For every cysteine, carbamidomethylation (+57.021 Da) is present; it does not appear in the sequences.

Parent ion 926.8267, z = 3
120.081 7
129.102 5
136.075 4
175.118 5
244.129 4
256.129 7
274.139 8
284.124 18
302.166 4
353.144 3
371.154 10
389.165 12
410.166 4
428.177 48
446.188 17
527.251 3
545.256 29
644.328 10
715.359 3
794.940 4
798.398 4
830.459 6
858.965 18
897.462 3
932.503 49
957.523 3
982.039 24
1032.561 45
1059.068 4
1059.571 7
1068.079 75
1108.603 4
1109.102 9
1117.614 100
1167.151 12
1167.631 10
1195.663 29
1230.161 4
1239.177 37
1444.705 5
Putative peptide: (fo)-SSVSGVVATVFGATGFLGRYVVNHLGR 0.65; or S(fo)SVSGVVATVFGATGFLGRYVVNHLGR 0.10; or SS(fo)VSGVVATVFGATGFLGRYVVNHLGR 0.10
The site of the modification is ambiguous.
Protein's organism: Mus musculus; Precursor neutral mass: 2777.458 Da
What each peak is (top candidate):
- y1, 175.118
- y8, 957.523
- y14²⁺, 794.940
- y15²⁺, 830.459
- y16²⁺, 858.965
- y17²⁺, 932.503
- y18²⁺, 982.039
- y19²⁺, 1032.561
- y20²⁺, 1068.079
- y21²⁺, 1117.614
- y22²⁺, 1167.151
- y23²⁺, 1195.663
- y24²⁺, 1239.177
- b4, 389.165
- b5, 446.188
- b6, 545.256
- b7, 644.328
- b8, 715.359
- y20-H2O²⁺, 1059.068
- y20-NH3²⁺, 1059.571
- y21-H2O²⁺, 1108.603
- y21-NH3²⁺, 1109.102
- y24-H2O²⁺, 1230.161
- b3-H2O, 284.124
- b4-H2O, 371.154
- b5-H2O, 428.177
- b6-H2O, 527.251
- b9-H2O, 798.398
- b10-H2O, 897.462
- a3, 274.139
- int(VSG), 244.129
- immonium F, 120.081
- immonium Y, 136.075

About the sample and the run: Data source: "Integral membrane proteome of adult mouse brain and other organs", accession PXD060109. Sample source (organism): Mus musculus. Recorded for this sample: genotype: wild type; material: heart; extract: integral membrane fraction (carbonate-extracted); time: adult. Digestion: trypsin.